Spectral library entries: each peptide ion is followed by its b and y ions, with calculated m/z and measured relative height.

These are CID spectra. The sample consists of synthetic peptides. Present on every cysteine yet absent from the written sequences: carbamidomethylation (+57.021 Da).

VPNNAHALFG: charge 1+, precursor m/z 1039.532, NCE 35
964.500 = 100% b9
940.464 = 8% y9
843.411 = 15% y8
817.432 = 88% b8
729.368 = 12% y7
704.347 = 46% b7
633.310 = 15% b6
615.325 = 4% y6
544.288 = 9% y5
496.251 = 2% b5

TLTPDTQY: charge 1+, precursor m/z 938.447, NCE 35
757.373 = 18% b7
724.315 = 46% y6
629.314 = 5% b6
623.267 = 100% y5
528.266 = 2% b5
411.187 = 1% y3

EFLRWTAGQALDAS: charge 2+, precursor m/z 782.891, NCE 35
1388.696 = 2% b12
1288.664 = 2% y12
1273.669 = 24% b11
1175.580 = 6% y11
1160.585 = 24% b10
1089.548 = 46% b9
1019.479 = 9% y10
961.489 = 7% b8
904.468 = 38% b7
833.430 = 38% b6
732.383 = 31% b5
730.370 = 100% b13++
718.370 = 4% y13++
694.852 = 69% b12++
661.315 = 20% y7
644.836 = 6% y12++
637.338 = 31% b11++
604.294 = 4% y6
588.294 = 2% y11++
580.796 = 27% b10++
546.303 = 13% b4
545.277 = 4% b9++
476.235 = 14% y5
405.198 = 6% y4
390.202 = 2% b3
292.114 = 4% y3
277.118 = 1% b2

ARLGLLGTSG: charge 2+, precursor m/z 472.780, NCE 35
782.488 = 100% b8
717.414 = 25% y8
681.441 = 28% b7
624.419 = 99% b6
604.330 = 4% y7
547.309 = 4% y6
511.335 = 46% b5
437.261 = 3% y9++
435.264 = 65% b9++
434.225 = 34% y5
398.251 = 8% b4
391.748 = 18% b8++
341.230 = 7% b3
321.140 = 24% y4
264.119 = 10% y3
228.146 = 18% b2
163.071 = 38% y2

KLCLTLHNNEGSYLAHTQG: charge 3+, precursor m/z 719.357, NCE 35
1290.571 = 10% y12
1176.528 = 13% y11
1094.578 = 3% b9
1062.485 = 13% y10
1014.484 = 87% y18++
980.535 = 4% b8
976.986 = 46% b17++
957.942 = 61% y17++
933.442 = 57% y9
926.462 = 68% b16++
877.926 = 14% y16++
876.421 = 14% y8
866.492 = 28% b7
857.933 = 61% b15++
822.414 = 36% b14++
821.384 = 16% y15++
789.389 = 19% y7
770.861 = 7% y14++
765.872 = 20% b13++
729.433 = 17% b6
684.340 = 32% b12++
645.789 = 43% y12++
640.824 = 23% b11++
626.326 = 32% y6
616.349 = 14% b5
612.314 = 100% b10++
588.768 = 6% y11++
547.792 = 29% b9++
515.301 = 9% b4
513.242 = 19% y5
490.771 = 23% b8++
467.225 = 1% y9++
442.204 = 19% y4
438.714 = 1% y8++
433.749 = 19% b7++
402.217 = 3% b3
305.146 = 10% y3
242.186 = 3% b2

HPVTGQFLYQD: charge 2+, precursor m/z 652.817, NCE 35
1070.515 = 2% y9
1043.531 = 59% b9
971.447 = 5% y8
880.468 = 100% b8
870.399 = 30% y7
813.378 = 53% y6
767.383 = 21% b7
685.319 = 21% y5
620.315 = 21% b6
586.298 = 59% b10++
538.251 = 14% y4
522.269 = 73% b9++
492.257 = 1% b5
440.737 = 12% b8++
435.235 = 2% b4
425.167 = 33% y3
384.195 = 5% b7++
334.187 = 3% b3
262.103 = 16% y2
235.119 = 2% b2

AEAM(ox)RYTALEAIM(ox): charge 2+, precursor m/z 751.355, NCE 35
1336.657 = 30% b12
1230.586 = 2% y10
1223.573 = 35% b11
1152.535 = 51% b10
1083.550 = 1% y9
1023.493 = 59% b9
927.449 = 2% y8
910.409 = 19% b8
839.372 = 16% b7
764.386 = 3% y7
738.324 = 5% b6
715.836 = 1% y12++
668.832 = 47% b12++
663.338 = 9% y6
651.315 = 5% y11++
615.797 = 2% y10++
612.290 = 100% b11++
592.301 = 12% y5
576.771 = 19% b10++
575.261 = 3% b5
542.279 = 2% y9++
512.250 = 5% b9++
479.217 = 21% y4
350.174 = 17% y3
279.137 = 13% y2
272.124 = 2% b3

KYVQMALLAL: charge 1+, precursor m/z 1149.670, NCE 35
1018.575 = 100% b9
947.538 = 82% b8
834.454 = 27% b7
759.443 = 1% y7
721.370 = 8% b6
650.333 = 3% b5
519.293 = 1% b4
429.307 = 1% y4
391.234 = 1% b3

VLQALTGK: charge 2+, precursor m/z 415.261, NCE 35
730.446 = 6% y7
626.387 = 2% b6
617.362 = 100% y6
525.340 = 4% b5
489.303 = 23% y5
365.727 = 5% y7++
341.218 = 11% b3
309.184 = 9% y6++
305.182 = 7% y3
213.160 = 34% b2
204.134 = 3% y2

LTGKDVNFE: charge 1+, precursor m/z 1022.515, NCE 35
909.431 = 5% y8
875.462 = 100% b8
808.384 = 36% y7
751.362 = 8% y6
728.394 = 44% b7
623.267 = 2% y5
614.351 = 57% b6
515.282 = 11% b5
400.255 = 3% b4